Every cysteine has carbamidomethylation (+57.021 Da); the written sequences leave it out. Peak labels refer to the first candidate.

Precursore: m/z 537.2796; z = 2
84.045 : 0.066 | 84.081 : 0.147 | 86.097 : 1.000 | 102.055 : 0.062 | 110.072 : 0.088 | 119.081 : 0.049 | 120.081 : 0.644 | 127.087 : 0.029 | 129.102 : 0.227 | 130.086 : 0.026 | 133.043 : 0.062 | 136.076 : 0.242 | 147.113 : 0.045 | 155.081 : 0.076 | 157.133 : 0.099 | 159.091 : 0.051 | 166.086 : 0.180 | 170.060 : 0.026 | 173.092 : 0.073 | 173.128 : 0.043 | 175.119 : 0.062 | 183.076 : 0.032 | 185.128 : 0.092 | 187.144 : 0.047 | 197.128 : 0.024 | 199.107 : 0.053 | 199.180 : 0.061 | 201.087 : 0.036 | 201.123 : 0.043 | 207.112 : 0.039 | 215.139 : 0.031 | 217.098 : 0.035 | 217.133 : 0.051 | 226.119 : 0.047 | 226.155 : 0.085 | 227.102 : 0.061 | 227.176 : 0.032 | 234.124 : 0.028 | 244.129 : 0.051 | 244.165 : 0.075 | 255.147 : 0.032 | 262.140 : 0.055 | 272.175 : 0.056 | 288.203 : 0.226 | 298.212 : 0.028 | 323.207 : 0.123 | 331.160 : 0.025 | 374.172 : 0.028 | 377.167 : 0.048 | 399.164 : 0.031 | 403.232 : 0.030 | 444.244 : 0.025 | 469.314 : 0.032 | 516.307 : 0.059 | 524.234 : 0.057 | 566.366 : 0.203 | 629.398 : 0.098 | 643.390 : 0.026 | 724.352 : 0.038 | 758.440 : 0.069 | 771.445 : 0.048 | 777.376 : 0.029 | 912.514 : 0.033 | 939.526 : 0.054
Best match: unassigned
Neutral mass: 1072.545 Da

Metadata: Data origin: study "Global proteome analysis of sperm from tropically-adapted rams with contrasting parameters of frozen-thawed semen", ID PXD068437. The sample derives from Ovis aries. The sample: strain: hair sheep. The protein sample was treated with trypsin for digestion. Mass spectrometer: Q Exactive Plus.